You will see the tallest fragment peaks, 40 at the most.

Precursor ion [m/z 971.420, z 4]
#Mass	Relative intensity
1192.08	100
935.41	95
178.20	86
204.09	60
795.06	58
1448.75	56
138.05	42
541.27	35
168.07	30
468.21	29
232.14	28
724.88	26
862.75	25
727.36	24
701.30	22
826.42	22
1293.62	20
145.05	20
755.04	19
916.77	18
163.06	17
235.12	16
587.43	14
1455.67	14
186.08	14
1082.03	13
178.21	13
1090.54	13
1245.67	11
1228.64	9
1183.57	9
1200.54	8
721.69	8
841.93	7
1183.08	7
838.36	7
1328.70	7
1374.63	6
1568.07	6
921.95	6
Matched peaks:
ion	m/z
y2	232.14
y5	541.27
y6	701.30
y7	838.36
y8	935.41
y8++	468.21
b1	587.43
b7	1245.67
b7-NH3	1228.64
ox HexNAc fragment	138.05
ox HexNAc-2H2O	168.07
ox HexNAc-H2O	186.08
ox HexNAc	204.09
Y0+++	727.36
Y1+++	795.06
Y2+++	862.75
Y3+++	916.77
Y0++	1090.54
Y1++	1192.08
Y2++	1293.62
Y4++	1455.67
int(PH)	235.12
Best candidate: [+229.1629]-K[+229.1629]PC[+57.0215]N[+1702.5813]ATDPHC[+57.0215]PPDGR
How sure: 90%
Calculated mass: 3881.6482 Da | Matched intensity: 67% | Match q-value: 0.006 | Order not fixed by the main ion series: P2-D7, P11-D13, G14-R15

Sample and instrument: The specimen is from Mus musculus. Recorded for this sample: run type: fraction series; material: liver; genotype: Hlcs floxed; time: 24 h fasted; tmt mix: eGFP-injected control and iCre-injected Hlcs liver knockout; fraction: 14. Protease for the digest: trypsin. Fragmentation was carried out by HCD, with Orbitrap Fusion Lumos as the instrument.